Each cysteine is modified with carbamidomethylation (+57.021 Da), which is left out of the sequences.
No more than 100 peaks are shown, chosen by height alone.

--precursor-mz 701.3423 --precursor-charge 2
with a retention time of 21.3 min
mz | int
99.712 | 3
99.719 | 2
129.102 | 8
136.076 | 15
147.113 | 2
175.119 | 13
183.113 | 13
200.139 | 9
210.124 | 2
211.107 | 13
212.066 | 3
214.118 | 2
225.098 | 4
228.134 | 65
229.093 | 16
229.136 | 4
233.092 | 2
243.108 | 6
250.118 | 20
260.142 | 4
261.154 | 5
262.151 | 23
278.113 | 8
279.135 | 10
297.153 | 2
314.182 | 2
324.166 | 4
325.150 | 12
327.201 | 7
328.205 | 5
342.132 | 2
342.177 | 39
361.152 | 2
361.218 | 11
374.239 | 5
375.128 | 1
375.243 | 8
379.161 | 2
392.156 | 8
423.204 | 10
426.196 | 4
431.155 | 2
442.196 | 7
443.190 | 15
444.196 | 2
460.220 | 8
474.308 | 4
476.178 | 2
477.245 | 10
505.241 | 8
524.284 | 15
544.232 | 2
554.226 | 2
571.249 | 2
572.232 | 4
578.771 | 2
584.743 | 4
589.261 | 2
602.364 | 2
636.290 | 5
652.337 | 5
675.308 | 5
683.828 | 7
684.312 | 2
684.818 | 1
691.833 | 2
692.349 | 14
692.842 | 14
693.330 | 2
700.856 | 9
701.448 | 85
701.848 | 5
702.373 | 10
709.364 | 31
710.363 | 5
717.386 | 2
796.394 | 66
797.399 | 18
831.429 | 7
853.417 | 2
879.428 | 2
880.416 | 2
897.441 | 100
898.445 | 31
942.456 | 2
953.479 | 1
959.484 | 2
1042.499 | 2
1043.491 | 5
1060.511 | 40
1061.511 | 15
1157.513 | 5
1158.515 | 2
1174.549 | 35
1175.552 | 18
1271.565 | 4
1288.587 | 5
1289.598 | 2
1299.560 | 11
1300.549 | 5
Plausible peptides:
#1 LNNYTSGQYVSR (almost certain, 99%)
PTMs: none; Theoretical neutral mass: 1400.6684 Da; Error: +1.1 ppm; Explained intensity: 67%; Backbone bonds with an ion: 11 of 11; From protein: Glucose-6-phosphate 1-dehydrogenase (PSYICH_LOCUS4146, A0A9P0CN54); Location: 117-128; Observed mass: 1400.670 Da; Order taken from the database: none
Peak annotations: {"136.076": "Imm-Y", "175.119": "y1", "200.139": "a2", "210.124": "b2-H2O", "211.107": "b2-NH3", "228.134": "b2", "229.093": "internal-NN", "229.136": "b2 M+1", "250.118": "internal-NY-CO", "262.151": "y2", "278.113": "internal-NY", "314.182": "a3", "324.166": "b3-H2O", "325.150": "b3-NH3", "342.177": "b3", "361.152": "internal-NYT-H2O", "361.218": "y3", "379.161": "internal-NYT", "392.156": "internal-NNY", "477.245": "a4", "505.241": "b4", "524.284": "y4", "578.771": "y10-H2O^2", "589.261": "b5-NH3", "636.290": "y11-NH3^2", "652.337": "y5", "675.308": "b6-H2O", "709.364": "y6", "710.363": "y6 M+1", "796.394": "y7", "797.399": "y7 M+1", "879.428": "y8-H2O", "880.416": "y8-NH3", "897.441": "y8", "898.445": "y8 M+1", "1042.499": "y9-H2O", "1060.511": "y9", "1061.511": "y9 M+1", "1157.513": "y10-NH3", "1158.515": "y10-NH3 M+1", "1174.549": "y10", "1175.552": "y10 M+1", "1271.565": "y11-NH3", "1288.587": "y11", "1289.598": "y11 M+1"}

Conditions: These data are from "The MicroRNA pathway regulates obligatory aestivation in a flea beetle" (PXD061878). Sample: Psylliodes chrysocephalus. Sample conditions: material: whole body, adult females (pool of 4). For digestion, trypsin was used. For these measurements the instrument was Q Exactive and fragmentation was done by HCD.